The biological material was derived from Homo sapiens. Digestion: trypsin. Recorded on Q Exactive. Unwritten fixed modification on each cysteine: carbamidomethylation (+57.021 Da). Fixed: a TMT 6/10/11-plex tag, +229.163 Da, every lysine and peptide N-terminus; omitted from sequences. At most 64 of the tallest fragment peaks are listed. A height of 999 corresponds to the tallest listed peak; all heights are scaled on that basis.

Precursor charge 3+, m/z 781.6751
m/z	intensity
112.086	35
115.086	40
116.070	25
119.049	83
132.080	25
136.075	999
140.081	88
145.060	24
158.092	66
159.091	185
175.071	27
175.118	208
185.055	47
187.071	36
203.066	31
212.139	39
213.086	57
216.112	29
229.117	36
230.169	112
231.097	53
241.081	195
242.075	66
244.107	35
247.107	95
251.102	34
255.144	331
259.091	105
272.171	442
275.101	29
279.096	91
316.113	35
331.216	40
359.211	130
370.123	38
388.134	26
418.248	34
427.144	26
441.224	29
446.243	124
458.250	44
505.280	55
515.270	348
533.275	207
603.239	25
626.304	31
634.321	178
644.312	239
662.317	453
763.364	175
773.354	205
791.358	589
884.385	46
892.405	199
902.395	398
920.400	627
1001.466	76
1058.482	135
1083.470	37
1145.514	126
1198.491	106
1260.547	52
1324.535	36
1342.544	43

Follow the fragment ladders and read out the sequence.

The precursor sits at m/z 781.6751 with charge 3+, so the neutral mass is 2342.003 Da.

y ions in order from the C-terminus, measured from water plus a proton (19.018):
y1 175.118: +156.100 = R
y2 272.171: +97.053 = P
y3 458.250: +186.079 = W
y4 515.270: +57.020 = G
y5 644.312: +129.042 = E
y6 773.354: +129.042 = E
y7 902.395: +129.041 = E
y8 1001.466: +99.071 = V
y9 1058.482: +57.016 = G
y10 1145.514: +87.032 = S
y11 1260.547: +115.033 = D
The gap from the last y ion to the whole peptide (MH+) is 1082.46, which corresponds to a gap, left open

b ions read from the N-terminal end; the starting point is a proton (1.007):
b1 359.211: +358.204 = E with the terminal +229.16
b2 446.243: +87.032 = S
b3 533.275: +87.032 = S
b4 662.317: +129.042 = E
b5 791.358: +129.041 = E
b6 920.400: +129.042 = E
b7 1083.470: +163.070 = Y
b8 1198.491: +115.021 = D
b10 1342.544: +144.053 = perhaps G + S (order unknown)

Peptide matched to the spectrum: ESSEEEYDSGVEEEGWPR, computed mass 2342.003 Da.

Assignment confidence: firm
Matched peaks: immonium R-NH3 at 112.086, immonium Y at 136.075, internal-SG at 145.060, y1-NH3 at 158.092, immonium W at 159.091, internal-SS at 175.071, y1 at 175.118, internal-DS-H2O at 185.055, internal-EG at 187.071, internal-DS at 203.066, internal-GW-CO at 216.112, internal-VE at 229.117, cleaved tag at 230.169, internal-EE-CO at 231.097, internal-EE-H2O at 241.081, internal-GW at 244.107, internal-YD-CO at 251.102, y2-NH3 at 255.144, internal-EE at 259.091, y2 at 272.171, internal-YD at 279.096, internal-EEG at 316.113, a1 at 331.216, b1 at 359.211, internal-EEE-H2O at 370.123, internal-EEE at 388.134, a2 at 418.248, y3-NH3 at 441.224, b2 at 446.243, y3 at 458.250, a3 at 505.280, y4 at 515.270, b3 at 533.275, y5-H2O at 626.304, a4 at 634.321, y5 at 644.312, b4 at 662.317, a5 at 763.364, y6 at 773.354, b5 at 791.358, y7-H2O at 884.385, a6 at 892.405, y7 at 902.395, b6 at 920.400, y8 at 1001.466, y9 at 1058.482, b7 at 1083.470, y10 at 1145.514, b8 at 1198.491, y11 at 1260.547, b10-H2O at 1324.535, b10 at 1342.544